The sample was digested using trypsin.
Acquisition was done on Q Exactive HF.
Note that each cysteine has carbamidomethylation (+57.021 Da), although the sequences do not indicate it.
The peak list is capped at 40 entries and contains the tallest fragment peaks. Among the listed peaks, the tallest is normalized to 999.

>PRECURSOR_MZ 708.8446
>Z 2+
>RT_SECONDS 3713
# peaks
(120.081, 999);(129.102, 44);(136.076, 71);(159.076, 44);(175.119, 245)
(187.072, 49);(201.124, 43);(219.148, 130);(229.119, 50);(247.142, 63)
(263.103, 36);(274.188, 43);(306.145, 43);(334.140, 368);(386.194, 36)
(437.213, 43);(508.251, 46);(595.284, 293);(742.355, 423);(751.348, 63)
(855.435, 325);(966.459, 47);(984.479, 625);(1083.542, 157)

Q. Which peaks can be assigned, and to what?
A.
  120.081 imm. F
  159.076 a2
  175.119 y1
  187.072 b2
  201.124 VE-CO internal
  219.148 FV-CO internal
  229.119 VE internal
  247.142 FV internal
  263.103 DF internal
  306.145 a3
  334.140 b3
  437.213 y3
  508.251 y4
  595.284 y5
  742.355 y6
  855.435 y7
  966.459 y8-H2O
  984.479 y8
  1083.542 y9

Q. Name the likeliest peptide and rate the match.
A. ADFVELFSAFDR [near certain]

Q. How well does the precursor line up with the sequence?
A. Taking 708.8433 as the calculated m/z, the error equals +1.8 ppm.

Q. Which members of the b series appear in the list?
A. b2 and b3.

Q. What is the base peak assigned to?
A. The peak at m/z 120.081 is the ion imm. F, which here means the immonium ion of phenylalanine.